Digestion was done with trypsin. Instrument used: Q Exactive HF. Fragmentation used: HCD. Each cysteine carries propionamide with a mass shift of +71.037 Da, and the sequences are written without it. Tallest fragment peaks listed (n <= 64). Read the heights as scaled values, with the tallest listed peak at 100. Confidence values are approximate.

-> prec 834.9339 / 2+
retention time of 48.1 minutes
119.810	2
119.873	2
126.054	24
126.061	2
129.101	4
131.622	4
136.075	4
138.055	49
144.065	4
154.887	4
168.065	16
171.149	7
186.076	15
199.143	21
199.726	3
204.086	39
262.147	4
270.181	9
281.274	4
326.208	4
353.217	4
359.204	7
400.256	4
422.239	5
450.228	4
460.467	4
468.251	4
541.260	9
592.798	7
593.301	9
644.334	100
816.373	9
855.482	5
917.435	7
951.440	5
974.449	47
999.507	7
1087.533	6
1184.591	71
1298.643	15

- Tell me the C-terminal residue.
  The residue is arginine (R).

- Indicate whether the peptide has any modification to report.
  No reportable modification.

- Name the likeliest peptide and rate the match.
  {"VVATNPIGTGDPSTPSR": "very high"}

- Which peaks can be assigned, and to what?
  [(171.149, "a2"), (199.143, "b2"), (262.147, "y2"), (270.181, "b3"), (353.217, "b4-H2O"), (359.204, "y3"), (468.251, "b5-NH3"), (541.260, "int(PIGTGD)"), (592.798, "y12++"), (593.301, "y12++ iso1"), (644.334, "y6"), (816.373, "y8"), (917.435, "y9"), (974.449, "y10"), (1087.533, "y11"), (1184.591, "y12"), (1298.643, "y13")]

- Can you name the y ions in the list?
  y2, y3, y6, y8, y9, y10, y11, y12 and y13.

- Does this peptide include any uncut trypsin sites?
  Count: 0.

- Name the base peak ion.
  Ion: y6. m/z: 644.334. Corresponds to the last 6 residues (PSTPSR), charge 1+.

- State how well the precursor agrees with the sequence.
  Calculated m/z: 834.9312; error: +3.2 ppm.